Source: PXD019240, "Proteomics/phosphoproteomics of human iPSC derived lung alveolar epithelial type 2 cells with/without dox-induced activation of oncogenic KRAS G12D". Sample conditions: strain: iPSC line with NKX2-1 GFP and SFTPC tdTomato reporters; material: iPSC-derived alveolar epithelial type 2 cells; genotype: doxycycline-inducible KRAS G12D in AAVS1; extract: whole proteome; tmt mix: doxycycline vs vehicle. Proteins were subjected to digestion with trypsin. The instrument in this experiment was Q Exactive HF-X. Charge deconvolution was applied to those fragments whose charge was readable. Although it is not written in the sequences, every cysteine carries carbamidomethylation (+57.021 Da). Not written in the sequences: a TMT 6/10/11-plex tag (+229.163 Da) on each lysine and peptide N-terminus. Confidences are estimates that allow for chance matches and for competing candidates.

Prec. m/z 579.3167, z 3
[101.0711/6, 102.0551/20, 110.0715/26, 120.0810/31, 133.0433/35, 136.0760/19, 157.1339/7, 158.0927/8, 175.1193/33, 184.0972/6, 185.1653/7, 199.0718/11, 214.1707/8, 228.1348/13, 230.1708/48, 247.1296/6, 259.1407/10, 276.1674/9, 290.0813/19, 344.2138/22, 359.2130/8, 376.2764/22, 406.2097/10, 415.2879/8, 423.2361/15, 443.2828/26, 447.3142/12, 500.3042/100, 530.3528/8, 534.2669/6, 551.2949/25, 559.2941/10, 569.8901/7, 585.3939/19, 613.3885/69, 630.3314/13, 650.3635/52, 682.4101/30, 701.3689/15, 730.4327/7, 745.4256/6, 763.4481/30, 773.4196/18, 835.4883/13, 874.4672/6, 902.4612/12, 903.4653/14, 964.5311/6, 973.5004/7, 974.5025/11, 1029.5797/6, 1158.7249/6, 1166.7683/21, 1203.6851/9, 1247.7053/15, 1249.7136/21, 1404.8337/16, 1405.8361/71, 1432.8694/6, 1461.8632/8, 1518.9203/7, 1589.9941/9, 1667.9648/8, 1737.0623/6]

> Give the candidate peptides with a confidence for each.
NVGLCEAIVQFTR, 0.99

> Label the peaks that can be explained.
| m/z | ion |
|---|---|
| 175.12 | y1 |
| 276.17 | y2 |
| 423.24 | y3 |
| 551.29 | y4 |
| 650.36 | y5 |
| 763.45 | y6 |
| 344.21 | b1 |
| 443.28 | b2 |
| 500.30 | b3 |
| 613.39 | b4 |
| 773.42 | b5 |
| 902.46 | b6 |
| 973.50 | b7 |
| 158.09 | y1-NH3 |
| 259.14 | y2-NH3 |
| 406.21 | y3-NH3 |
| 534.27 | y4-NH3 |
| 415.29 | a2 |
| 585.39 | a4 |
| 745.43 | a5 |
| 874.47 | a6 |
| 228.13 | int VQ |
| 290.08 | int CE |
| 101.07 | immonium Q |
| 102.06 | immonium E |
| 120.08 | immonium F |
| 133.04 | immonium C(cam) |
| 230.17 | tag ion |

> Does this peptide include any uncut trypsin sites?
No.

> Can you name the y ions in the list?
y1, y2, y3, y4, y5 and y6.